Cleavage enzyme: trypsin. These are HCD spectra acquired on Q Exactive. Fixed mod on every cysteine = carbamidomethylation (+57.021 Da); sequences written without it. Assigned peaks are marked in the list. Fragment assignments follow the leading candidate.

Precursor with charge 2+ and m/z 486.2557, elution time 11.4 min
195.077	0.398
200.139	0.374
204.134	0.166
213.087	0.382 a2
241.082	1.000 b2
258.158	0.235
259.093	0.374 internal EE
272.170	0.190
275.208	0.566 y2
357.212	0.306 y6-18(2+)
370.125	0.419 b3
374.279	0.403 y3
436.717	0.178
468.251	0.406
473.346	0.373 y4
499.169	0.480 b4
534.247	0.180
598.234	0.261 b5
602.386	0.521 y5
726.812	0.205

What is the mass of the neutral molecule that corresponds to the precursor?
970.497 Da [(m/z − 1.00728) × 2].

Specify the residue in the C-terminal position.
Lysine [K].

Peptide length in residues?
Residues: 8.

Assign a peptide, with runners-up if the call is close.
[-17.0265]-QEEEVVKK
Assignment confidence: confident

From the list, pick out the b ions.
b2, b3, b4 and b5.

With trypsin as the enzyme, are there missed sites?
Count: 1. Location: after K7.